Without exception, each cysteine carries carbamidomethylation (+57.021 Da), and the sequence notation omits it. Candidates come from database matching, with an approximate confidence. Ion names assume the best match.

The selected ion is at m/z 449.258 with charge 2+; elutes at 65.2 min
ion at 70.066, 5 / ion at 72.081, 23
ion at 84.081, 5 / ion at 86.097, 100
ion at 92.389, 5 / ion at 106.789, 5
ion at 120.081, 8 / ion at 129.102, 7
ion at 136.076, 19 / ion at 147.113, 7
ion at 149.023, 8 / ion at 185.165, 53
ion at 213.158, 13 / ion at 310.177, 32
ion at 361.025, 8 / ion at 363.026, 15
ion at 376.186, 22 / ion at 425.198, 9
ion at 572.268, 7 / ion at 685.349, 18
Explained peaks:
| m/z | ion |
|---|---|
| 147.113 | y1 +K |
| 310.177 | y2 +Y |
| 425.198 | y3 +D |
| 572.268 | y4 +F |
| 685.349 | y5 +L |
| 213.158 | b2 +IV |
| 129.102 | y1-H2O |
| 185.165 | a2 |
| 376.186 | int(LFD) |
| 72.081 | imm. V |
| 84.081 | imm. K-NH3 |
| 86.097 | imm. L/I |
| 120.081 | imm. F |
| 136.076 | imm. Y |
Top hit: IVLFDYK
Reliability: 0.99
Calculated mass: 896.5008 Da | Backbone bonds with an ion: 5 of 6 | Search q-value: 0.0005 | Protein's organism: Streptococcus mutans | Stretches of unproven order: I1-V2

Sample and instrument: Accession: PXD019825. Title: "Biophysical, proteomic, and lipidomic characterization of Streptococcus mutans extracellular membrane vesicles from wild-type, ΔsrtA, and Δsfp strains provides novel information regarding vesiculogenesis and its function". The sample was sourced from Streptococcus mutans serotype C. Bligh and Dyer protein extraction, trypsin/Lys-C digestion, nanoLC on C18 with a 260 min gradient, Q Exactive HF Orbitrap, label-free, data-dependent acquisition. The sample: material: cytoplasmic membrane; medium: Terleckyj defined medium; genotype: sfp deletion. The sample was digested using trypsin. Spectra from Q Exactive HF.